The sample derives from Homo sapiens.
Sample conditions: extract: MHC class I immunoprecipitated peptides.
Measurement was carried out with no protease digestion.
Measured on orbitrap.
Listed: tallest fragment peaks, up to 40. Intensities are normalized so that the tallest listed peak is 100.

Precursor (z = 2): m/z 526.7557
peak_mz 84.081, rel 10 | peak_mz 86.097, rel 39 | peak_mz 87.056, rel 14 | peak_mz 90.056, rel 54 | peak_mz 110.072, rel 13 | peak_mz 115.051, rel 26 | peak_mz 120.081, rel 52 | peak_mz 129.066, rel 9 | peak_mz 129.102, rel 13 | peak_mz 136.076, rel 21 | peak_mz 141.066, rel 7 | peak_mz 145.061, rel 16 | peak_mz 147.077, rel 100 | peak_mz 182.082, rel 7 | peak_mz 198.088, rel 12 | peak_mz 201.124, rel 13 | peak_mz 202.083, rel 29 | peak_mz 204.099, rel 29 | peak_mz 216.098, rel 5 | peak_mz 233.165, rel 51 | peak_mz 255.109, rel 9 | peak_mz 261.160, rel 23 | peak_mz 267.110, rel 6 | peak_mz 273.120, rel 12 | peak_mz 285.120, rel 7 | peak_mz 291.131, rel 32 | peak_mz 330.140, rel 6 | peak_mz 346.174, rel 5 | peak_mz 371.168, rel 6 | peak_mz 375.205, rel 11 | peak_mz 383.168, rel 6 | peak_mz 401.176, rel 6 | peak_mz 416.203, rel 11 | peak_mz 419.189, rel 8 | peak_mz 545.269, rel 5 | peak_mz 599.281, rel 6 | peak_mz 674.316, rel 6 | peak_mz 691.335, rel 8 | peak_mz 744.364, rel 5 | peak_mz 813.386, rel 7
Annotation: 86.097 is Imm-L/I | 87.056 is Imm-N | 90.056 is y1 | 115.051 is internal-GG | 120.081 is Imm-F | 129.066 is y2-H2O | 145.061 is internal-SG | 147.077 is y2 | 198.088 is internal-GAS-H2O | 202.083 is internal-NS | 204.099 is y3 | 216.098 is internal-GAS | 233.165 is a2 | 261.160 is b2 | 273.120 is y4-H2O | 291.131 is y4 | 375.205 is b3 | 401.176 is y6-H2O | 419.189 is y6 | 545.269 is b5-H2O | 674.316 is b7-NH3 | 691.335 is b7 | 744.364 is b8-H2O
Candidate: FLNSTAGASGGA, probability 99%
Modifications: none | Molecular formula: C44H69N13O17 | Theoretical neutral mass: 1051.4934 Da | Explained intensity: 78% | Precursor neutral mass: 1051.497 Da